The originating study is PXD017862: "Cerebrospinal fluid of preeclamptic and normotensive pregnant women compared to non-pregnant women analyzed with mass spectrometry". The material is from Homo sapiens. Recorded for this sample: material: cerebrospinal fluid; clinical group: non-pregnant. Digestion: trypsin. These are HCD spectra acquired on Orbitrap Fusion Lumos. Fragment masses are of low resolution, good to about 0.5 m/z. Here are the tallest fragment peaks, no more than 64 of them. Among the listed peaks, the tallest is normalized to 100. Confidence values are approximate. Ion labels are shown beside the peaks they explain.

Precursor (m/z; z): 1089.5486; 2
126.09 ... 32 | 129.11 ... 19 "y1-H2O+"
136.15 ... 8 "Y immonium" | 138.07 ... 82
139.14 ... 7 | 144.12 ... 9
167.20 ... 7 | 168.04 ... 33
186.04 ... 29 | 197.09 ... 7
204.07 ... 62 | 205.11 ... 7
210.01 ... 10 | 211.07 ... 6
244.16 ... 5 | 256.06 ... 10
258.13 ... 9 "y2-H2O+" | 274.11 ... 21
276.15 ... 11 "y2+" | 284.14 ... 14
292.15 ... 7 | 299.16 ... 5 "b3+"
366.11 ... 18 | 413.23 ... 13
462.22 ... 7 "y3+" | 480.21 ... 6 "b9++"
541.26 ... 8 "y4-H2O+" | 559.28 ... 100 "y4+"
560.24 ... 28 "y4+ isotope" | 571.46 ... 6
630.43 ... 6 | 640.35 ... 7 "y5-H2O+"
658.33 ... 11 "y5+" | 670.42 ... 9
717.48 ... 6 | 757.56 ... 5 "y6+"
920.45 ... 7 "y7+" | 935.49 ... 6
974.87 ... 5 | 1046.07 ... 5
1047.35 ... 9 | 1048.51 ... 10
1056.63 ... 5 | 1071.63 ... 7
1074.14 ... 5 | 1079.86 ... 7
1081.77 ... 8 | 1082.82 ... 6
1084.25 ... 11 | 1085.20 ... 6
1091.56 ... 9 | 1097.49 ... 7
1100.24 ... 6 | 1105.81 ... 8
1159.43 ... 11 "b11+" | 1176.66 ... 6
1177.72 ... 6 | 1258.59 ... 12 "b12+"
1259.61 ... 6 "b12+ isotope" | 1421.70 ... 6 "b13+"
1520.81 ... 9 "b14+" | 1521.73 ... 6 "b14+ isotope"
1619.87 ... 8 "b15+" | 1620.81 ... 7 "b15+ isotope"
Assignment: KLGQSLDCNAEVYVVPWEK
Chance of being right: 98%
Modified residues: none
Formula: C98H152N24O30S
Theoretical neutral mass: 2177.0827 Da
Precursor mass error: -0.0 ppm
Bonds covered: 9 of 18
Protein: Kininogen-1 (KNG1, P01042)
Residues: 344-362
Protein's organism: Homo sapiens
Measured neutral mass: 2177.083 Da
Residues the ladder does not order: K1-G3, Q4-N9, A10-E11, E18-K19